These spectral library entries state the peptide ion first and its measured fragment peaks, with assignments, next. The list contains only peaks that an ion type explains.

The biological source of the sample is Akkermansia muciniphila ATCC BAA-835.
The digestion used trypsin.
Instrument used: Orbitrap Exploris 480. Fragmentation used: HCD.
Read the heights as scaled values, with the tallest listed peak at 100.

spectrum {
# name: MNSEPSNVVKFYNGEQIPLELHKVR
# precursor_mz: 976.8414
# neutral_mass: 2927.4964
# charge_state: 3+
Ion m/z, abundance, label
101.071, 2, imm Q
104.053, 11, imm M
175.119, 5, y1
202.082, 3, internal-NS
217.082, 2, internal-SE
229.064, 4, b2-NH3
246.091, 19, b2
274.188, 2, y2
299.135, 3, internal-PSN
315.110, 7, b3-H2O
331.125, 2, internal-NSE
333.123, 11, b3
398.203, 6, internal-PSNV
402.283, 4, y3
434.171, 4, a4
444.154, 12, b4-H2O
445.144, 4, b4-NH3
462.166, 9, b4
496.306, 38, y8++
497.269, 5, internal-PSNVV
539.342, 7, y4
552.847, 4, y9++
652.427, 7, y5
781.471, 6, y6
848.888, 3, b15++
859.359, 3, b8
894.555, 4, y7
904.409, 4, b16-NH3++
912.919, 5, b16++
958.424, 3, b9
971.170, 3, precursor-NH3+++
974.578, 2, y8-NH3
986.042, 6, y16++
991.605, 100, y8
1035.584, 6, y17++
1104.690, 8, y9
1185.657, 3, y20++
1225.665, 7, y21-NH3++
1232.754, 5, y10
1234.177, 38, y21++
1342.217, 8, y23++
1418.814, 3, y12
1532.865, 2, y13
}
Confidence: firm